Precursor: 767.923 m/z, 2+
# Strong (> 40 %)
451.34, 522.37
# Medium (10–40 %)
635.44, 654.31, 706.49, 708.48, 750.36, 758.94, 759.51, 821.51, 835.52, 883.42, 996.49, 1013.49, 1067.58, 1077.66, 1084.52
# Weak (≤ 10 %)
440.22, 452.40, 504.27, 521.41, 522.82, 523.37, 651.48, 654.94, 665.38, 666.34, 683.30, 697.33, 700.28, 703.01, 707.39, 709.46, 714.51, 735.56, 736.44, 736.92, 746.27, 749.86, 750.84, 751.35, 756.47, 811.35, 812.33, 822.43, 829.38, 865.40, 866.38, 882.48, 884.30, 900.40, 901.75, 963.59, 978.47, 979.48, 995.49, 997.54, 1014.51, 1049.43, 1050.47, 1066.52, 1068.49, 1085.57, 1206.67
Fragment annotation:
451.34 y1 +K(tmtpro)
522.37 y2 +A
635.44 y3 +L
706.49 y4 +A
835.52 y5 +E
963.59 y6 +Q
1077.66 y7 +N
1206.67 y8 +E
654.31 y9++ +T
700.28 b6
829.38 b7 +E
900.40 b8 +A
1013.49 b9 +L
1084.52 b10 +A
504.27 y2-H2O
440.22 b4-H2O
683.30 b6-NH3
811.35 b7-H2O
812.33 b7-NH3
882.48 b8-H2O
883.42 b8-NH3
995.49 b9-H2O
996.49 b9-NH3
1066.52 b10-H2O
1067.58 b10-NH3
758.94 precursor-H2O++
452.40 y1 13C
707.39 y4 13C
884.30 b8-NH3 13C
997.54 b9-NH3 13C
1014.51 b9 13C
1068.49 b10-NH3 13C
1085.57 b10 13C
Proposed sequence: NLTENQEALAK(tmtpro) [0.99]
Modified residues: a TMTpro tag on K11 | Molecular formula: C59[13C]7H112N16[15N]2O23 | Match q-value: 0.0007 | Protein: TBC1 domain family member 31 (TBC1D31, Q96DN5) | Taxon: Homo sapiens

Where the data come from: The sample is from Homo sapiens. Sample conditions: strain: Ramos; material: cells; extract: streptavidin enrichment of probe-labelled proteins (protein-directed ABPP); method: TMT multiplex, MS3, Orbitrap; multiplexed conditions: DMSO or competitors FWG-1A, FWG-1B, FWG-2A, FWG-2B (50 µM, 3 h) followed by alkyne probes FWG-3A, FWG-3B, FWG-4A, FWG-4B (10 µM, 1 h); fraction: 03. Digestion was done with trypsin. Note that fragmentation was by CID. Fragment m/z values are accurate only to about 0.5.